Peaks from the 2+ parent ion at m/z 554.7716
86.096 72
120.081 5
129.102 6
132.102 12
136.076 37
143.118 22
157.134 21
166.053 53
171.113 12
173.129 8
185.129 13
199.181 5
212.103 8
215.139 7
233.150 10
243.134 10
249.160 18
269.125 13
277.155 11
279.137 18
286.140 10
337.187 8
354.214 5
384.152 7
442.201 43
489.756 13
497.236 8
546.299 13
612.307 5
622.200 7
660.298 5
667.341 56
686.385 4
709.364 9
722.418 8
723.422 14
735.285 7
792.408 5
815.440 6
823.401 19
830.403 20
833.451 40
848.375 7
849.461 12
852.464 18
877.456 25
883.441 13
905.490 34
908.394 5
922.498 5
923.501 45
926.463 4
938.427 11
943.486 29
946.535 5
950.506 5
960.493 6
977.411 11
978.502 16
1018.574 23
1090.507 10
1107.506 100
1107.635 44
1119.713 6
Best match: AVDPNGIYLM[+15.9949]
Confidence: tentative
Alternatives: AVDPNGLYLM[+15.9949] [tentative]
Leucine and isoleucine cannot be told apart here.
Precursor neutral mass: 1107.529 Da
Assignments under the best match: {"Imm-L/I": 86.10, "Imm-Y": 136.08, "a2": 143.12, "y1": 166.05, "b2": 171.11, "y2-CH4SO": 215.14, "internal PNG": 269.13, "y2": 279.14, "b3": 286.14, "internal DPNG": 384.15, "y3": 442.20, "b5": 497.24, "y5": 612.31, "b7": 667.34, "y7": 823.40, "b8": 830.40, "b9-NH3": 926.46, "y8": 938.43, "b9": 943.49}
Looks chimeric with: YLFREPATI (2+), giving y1 132.10, y2 233.15, b2 277.16, y6 686.39, b5 709.36, y7 833.45, b7 877.46, y8 946.54, b8 978.50

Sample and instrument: Sampled organism(s): Homo sapiens. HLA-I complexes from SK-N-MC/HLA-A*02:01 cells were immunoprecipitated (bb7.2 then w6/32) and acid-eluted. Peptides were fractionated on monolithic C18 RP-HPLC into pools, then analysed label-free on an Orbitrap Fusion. Recorded for this sample: run type: fraction series; strain: SK-N-MC expressing HLA-A*02:01; material: cells; health: Ewing sarcoma; treatment: untreated; extract: HLA class I peptides (bb7.2 immunoprecipitation); fraction: 4. These are peptides measured without any protease digest. Mass spectrometer used: Orbitrap Fusion.